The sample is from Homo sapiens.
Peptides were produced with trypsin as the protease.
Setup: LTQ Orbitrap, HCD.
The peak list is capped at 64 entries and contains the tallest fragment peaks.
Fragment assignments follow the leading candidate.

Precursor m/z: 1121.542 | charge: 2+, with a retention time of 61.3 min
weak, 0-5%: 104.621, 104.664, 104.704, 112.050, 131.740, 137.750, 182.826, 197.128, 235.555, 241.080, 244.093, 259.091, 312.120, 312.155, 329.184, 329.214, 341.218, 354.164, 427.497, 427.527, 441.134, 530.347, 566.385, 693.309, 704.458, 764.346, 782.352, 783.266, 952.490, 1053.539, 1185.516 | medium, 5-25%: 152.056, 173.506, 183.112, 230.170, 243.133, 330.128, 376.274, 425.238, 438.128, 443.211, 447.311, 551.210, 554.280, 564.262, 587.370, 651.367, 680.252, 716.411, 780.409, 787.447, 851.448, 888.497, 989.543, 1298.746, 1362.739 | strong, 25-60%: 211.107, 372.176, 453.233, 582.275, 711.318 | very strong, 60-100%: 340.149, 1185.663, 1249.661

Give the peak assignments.
ion	m/z
y1 +K(tmt)	376.274
y2 +A	447.311
y4 +GM(ox)	651.367
y5 +E	780.409
y6 +A	851.448
y7 +T	952.490
y8 +T	1053.539
y10 +PV	1249.661
y11 +L	1362.739
b3 +(ac)-S(ph)VE	438.128
b4 +L	551.210
b5 +E	680.252
y3-64	530.347
y4-64	587.370
y5-64	716.411
y6-64	787.447
y7-64	888.497
y8-64	989.543
y10-64	1185.663
y11-64	1298.746
b2-98	211.107
b3-98	340.149
b4-98	453.233
b5-98	582.275
b6-98	711.318
b7-98	782.352
int(PV)	197.128
int(EE-18)	241.080
int(EL)	243.133
int(EE)	259.091
int(EEA-18)	312.120
int(EEA)	330.128
int(ELE-18)	354.164
int(ELE)	372.176
int(LEEA)	443.211
whole tag	230.170

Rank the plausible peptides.
(ac)-S(ph)VELEEALPVTTAEGM(ox)AK(tmt)
Confidence in the match: 99%

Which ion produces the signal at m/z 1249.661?
m/z 1249.661 corresponds to y10, i.e. the last 10 residues (PVTTAEGMAK), charge 1+.

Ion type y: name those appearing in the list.
y1, y2, y4, y5, y6, y7, y8, y10 and y11.

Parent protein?
Histone H1.10 (H1-10, Q92522), residues 2 to 19.